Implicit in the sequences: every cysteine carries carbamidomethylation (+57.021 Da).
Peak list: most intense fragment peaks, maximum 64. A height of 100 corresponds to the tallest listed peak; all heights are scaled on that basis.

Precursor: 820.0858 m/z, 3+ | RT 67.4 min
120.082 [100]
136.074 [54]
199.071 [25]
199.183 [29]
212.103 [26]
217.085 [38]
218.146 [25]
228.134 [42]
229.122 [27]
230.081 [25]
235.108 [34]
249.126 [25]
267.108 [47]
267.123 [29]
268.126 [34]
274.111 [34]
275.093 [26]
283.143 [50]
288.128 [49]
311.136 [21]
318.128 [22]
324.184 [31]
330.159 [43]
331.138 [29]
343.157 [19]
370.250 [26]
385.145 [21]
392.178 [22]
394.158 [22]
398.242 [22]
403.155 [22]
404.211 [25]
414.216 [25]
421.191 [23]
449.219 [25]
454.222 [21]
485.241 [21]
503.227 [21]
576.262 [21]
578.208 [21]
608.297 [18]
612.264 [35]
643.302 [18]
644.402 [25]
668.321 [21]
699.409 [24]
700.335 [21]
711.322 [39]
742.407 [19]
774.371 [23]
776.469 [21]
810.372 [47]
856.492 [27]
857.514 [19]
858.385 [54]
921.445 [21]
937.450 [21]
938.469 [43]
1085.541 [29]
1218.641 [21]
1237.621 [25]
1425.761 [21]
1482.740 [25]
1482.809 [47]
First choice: FSADTDILLGGLGLFGGRGEYTAK
Est. probability: 0.90
Runners-up: none close
Mods: none; Chemical formula: C111H172N28O35; Error: -7.5 ppm; Source protein: E3 ubiquitin-protein ligase MYCBP2 (Mycbp2, Q7TPH6); Neutral mass: 2457.236 Da; Stretches of unproven order: F1-S2, A3-G10, G11-L14, G16-R18, G19-T22, A23-K24
Peaks accounted for:
- 120.082: imm. F
- 136.074: imm. Y
- 218.146: y2
- 228.134: int LGG
- 235.108: b2
- 403.155: b4-H2O
- 404.211: y7-NH3++
- 668.321: y6
- 921.445: y9-NH3
- 938.469: y9
- 1085.541: y10
- 1237.621: y12-H2O
- 1425.761: y14

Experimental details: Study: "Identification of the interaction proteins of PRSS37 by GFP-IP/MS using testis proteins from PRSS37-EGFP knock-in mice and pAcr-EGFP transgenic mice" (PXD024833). Sample source (organism): Mus musculus. The sample: material: testis; genotype: pAcr-EGFP transgenic; extract: anti-GFP immunoprecipitation. Digestion enzyme: trypsin. Instrument of acquisition: TripleTOF 5600.